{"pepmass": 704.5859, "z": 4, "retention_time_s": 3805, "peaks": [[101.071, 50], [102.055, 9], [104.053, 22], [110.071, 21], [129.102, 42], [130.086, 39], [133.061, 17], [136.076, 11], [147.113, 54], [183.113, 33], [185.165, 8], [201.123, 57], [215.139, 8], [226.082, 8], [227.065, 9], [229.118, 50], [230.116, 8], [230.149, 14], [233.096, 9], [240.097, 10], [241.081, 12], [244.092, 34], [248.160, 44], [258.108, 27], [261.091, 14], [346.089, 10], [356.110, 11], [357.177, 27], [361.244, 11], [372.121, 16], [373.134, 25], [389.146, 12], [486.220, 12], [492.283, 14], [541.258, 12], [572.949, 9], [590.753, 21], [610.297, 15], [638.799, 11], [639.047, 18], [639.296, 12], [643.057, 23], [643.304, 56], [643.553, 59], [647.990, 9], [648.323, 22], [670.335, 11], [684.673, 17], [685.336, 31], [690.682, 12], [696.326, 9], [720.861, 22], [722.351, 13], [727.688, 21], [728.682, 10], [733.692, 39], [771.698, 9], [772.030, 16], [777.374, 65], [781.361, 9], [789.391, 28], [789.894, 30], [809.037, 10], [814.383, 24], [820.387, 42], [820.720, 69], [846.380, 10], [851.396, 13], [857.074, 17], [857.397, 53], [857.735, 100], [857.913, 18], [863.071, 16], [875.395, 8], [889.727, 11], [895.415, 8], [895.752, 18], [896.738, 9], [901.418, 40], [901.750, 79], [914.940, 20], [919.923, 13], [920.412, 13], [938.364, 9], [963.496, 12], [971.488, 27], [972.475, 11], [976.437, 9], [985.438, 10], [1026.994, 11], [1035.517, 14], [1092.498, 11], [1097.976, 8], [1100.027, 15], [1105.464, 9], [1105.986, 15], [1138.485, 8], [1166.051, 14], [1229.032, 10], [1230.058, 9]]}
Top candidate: LDQEMEQLNHHTTTRTQMEMLTK [0.99]
Mods: none; Precursor mass error: +1.6 ppm; Matched intensity: 51%; Organism: Homo sapiens; Precursor neutral mass: 2814.314 Da; Order not fixed by the main ion series: T13-E19
What each peak is:
101.071,imm(Q)
102.055,imm(E)
104.053,imm(M)
110.071,imm(H)
129.102,y1-H2O+
130.086,y1-NH3+
147.113,y1+
201.123,a2+
229.118,b2+
230.149,y2-H2O+
248.160,y2+
357.177,b3+
361.244,y3+
373.134,internal DQE
389.146,internal QEM
486.220,b4+
492.283,y4+
610.297,y15+++
647.990,y16+++
670.335,y11++
690.682,y17+++
720.861,y12++
733.692,y18+++
777.374,y19+++
789.391,y13++
789.894,y13++ isotope
820.387,y20+++
820.720,y20+++ isotope
857.913,y14++
863.071,y21+++
901.418,y22+++
901.750,y22+++ isotope
914.940,y15++
971.488,y16++
1026.994,y17-NH3++
1035.517,y17++
1100.027,y18++
1230.058,y20++

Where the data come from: Taxonomy: Homo sapiens. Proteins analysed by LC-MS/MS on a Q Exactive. Conditions of this sample: method: Q Exactive, LC-MS/MS. Peptides were generated by digestion with trypsin. The method of fragmentation was HCD.